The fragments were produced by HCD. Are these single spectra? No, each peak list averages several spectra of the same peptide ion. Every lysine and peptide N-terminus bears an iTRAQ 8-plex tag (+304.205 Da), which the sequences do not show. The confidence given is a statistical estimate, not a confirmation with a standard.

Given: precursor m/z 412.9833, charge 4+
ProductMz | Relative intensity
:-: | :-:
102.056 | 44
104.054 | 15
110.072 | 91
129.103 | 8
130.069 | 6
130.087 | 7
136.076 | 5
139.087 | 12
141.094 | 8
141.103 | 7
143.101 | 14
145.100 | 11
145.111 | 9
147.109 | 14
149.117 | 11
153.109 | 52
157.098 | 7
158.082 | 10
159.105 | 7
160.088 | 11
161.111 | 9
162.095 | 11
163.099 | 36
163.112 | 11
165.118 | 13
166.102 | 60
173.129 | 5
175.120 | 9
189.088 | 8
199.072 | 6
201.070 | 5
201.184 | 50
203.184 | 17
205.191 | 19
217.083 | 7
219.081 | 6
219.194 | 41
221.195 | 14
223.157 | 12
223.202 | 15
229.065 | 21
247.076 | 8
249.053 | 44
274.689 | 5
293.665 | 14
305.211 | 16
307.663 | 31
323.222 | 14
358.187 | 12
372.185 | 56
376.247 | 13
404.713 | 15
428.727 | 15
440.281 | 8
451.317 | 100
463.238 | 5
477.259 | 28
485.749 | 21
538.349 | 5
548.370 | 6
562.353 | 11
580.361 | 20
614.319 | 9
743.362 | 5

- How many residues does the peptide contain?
  Number of residues: 9.

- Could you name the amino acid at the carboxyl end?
  It is lysine (K).

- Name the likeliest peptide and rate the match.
  GDHELNEVK
Match confidence: 0.95

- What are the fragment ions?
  [(102.056, "E immonium"), (110.072, "H immonium"), (305.211, "whole tag"), (307.663, "b3²⁺"), (372.185, "b4²⁺"), (428.727, "b5²⁺"), (451.317, "y1"), (477.259, "b2"), (485.749, "b6²⁺"), (614.319, "b3"), (743.362, "b4")]